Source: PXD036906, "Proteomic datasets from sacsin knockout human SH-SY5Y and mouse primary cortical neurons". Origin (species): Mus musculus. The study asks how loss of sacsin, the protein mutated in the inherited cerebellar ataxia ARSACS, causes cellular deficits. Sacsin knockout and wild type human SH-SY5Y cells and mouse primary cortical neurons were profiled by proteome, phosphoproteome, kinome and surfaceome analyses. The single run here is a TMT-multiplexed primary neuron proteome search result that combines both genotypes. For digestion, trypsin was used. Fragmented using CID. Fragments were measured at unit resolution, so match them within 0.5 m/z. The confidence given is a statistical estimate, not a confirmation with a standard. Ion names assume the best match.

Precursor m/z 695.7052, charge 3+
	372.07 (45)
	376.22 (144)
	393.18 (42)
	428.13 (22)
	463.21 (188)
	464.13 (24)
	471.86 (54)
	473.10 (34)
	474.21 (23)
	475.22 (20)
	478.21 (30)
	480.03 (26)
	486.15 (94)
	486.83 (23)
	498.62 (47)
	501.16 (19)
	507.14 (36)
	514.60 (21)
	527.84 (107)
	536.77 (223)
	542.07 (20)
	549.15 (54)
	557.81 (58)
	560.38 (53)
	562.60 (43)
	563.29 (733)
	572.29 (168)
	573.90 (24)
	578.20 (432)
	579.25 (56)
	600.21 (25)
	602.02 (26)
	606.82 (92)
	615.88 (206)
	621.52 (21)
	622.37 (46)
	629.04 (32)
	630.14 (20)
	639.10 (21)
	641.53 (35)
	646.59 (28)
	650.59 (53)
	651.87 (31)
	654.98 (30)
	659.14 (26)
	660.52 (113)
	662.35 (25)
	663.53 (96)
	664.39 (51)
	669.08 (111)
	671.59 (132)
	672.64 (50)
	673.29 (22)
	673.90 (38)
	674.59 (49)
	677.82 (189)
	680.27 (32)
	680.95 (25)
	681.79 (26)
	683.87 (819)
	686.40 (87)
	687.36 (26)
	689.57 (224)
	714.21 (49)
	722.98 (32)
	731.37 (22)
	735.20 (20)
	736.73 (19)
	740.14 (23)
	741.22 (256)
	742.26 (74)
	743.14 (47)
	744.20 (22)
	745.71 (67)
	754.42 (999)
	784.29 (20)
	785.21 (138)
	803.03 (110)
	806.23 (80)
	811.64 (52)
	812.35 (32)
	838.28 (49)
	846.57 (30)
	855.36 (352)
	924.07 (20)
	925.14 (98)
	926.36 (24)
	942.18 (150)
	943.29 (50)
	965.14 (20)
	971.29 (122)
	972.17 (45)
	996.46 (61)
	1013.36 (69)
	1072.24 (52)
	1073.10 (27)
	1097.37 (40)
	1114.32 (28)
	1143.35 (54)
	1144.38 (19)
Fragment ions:
376.22,y1 +K[TMT6plex]
463.21,y2 +S
578.20,y3 +D
741.22,y4 +Y
942.18,y6 +SN
1013.36,y7 +A
1114.32,y8 +T
686.40,y10++ +AW
501.16,b3 +[TMT6plex]-TGI
600.21,b4 +V
714.21,b5 +N
785.21,b6 +A
971.29,b7 +W
486.15,b7++
536.77,b8++ +T
615.88,b10++ +AS
754.42,b12++ +NY
527.84,b8-H2O++
563.29,b9-H2O++
606.82,b10-H2O++
803.03,b13-H2O++
572.29,b9++ or a4
855.36,y5 or b14++
689.57,prec-H2O+++
464.13,y2 13C
579.25,y3 13C
742.26,y4 13C
943.29,y6 13C
972.17,b7 13C
Peptide: [TMT6plex]-TGIVNAWTASNYDSK[TMT6plex] (confident)
Monoisotopic mass: 2084.0944 Da
Intensity explained: 58%
Cleavages seen: 12 of 14
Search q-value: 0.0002
Order taken from the database: T1-I3